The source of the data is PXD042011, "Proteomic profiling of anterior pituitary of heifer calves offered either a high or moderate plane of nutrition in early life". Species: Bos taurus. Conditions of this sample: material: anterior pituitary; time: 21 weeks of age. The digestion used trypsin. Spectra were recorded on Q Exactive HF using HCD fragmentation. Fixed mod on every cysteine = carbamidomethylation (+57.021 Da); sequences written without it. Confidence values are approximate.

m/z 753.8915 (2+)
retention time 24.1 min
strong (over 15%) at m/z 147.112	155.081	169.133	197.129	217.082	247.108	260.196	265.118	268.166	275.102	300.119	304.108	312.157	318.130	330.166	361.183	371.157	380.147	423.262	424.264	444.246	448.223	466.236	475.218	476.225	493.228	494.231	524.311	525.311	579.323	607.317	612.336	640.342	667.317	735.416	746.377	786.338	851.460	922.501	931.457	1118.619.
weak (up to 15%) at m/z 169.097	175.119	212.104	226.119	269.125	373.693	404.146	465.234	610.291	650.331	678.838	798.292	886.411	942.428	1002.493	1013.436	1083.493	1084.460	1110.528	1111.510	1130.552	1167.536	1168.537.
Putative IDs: {"SETAPVAPAAPAPAEK": "99%"}
Precursor mass error: -2.7 ppm
Cleavages seen: 8 of 15
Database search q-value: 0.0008
Measured neutral mass: 1505.768 Da
Order not shown by the fragments: S1-E2, P5-V6, P8-A10, P11-A12, P13-E15
Ion assignments: 147.112 (y1) | 217.082 (b2) | 268.166 (internal APV) | 300.119 (b3-H2O) | 318.130 (b3) | 330.166 (y3-NH3) | 371.157 (b4-H2O) | 444.246 (y4) | 612.336 (y6) | 851.460 (y9) | 922.501 (y10) | 1118.619 (y12)